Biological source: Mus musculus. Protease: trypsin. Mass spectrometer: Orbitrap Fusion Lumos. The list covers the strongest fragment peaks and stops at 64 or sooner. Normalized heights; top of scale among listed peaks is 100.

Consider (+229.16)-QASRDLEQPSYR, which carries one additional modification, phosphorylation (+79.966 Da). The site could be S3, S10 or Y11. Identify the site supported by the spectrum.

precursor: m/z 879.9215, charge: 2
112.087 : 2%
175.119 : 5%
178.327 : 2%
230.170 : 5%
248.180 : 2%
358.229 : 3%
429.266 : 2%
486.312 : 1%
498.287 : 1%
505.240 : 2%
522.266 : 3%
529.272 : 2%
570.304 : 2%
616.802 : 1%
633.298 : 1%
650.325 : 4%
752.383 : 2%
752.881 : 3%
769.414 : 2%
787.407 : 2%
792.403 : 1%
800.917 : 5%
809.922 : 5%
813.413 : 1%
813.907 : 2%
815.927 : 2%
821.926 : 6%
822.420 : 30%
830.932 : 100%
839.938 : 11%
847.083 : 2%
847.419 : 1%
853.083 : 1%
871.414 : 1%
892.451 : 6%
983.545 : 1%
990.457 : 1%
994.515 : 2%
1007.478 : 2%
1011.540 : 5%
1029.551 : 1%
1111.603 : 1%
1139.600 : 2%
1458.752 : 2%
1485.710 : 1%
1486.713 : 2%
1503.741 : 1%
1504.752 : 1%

It is on S3, making the peptide (+229.16)-QAS(+79.97)RDLEQPSYR. S3, not S10, is consistent with y4 at 522.266, y5 at 650.325 and y7 at 892.451. The signal assigned to y4 at 522.266, y5 at 650.325 and y7 at 892.451 is compatible with S3 and not with Y11.

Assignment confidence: confident
What each peak is: imm R-NH3 112.09, y1 175.12, tag ion 230.17, b1 358.23, b2 429.27, b3-H3PO4 498.29, y4-NH3 505.24, y4 522.27, b8-H3PO4++ 570.30, y10-H3PO4++ 616.80, y5-NH3 633.30, y5 650.33, b5-H3PO4 769.41, p-H3PO4++ 830.93, p-NH3++ 871.41, y7 892.45, y8-NH3 990.46, y8 1007.48, b7-H3PO4 1011.54, b8-H3PO4 1139.60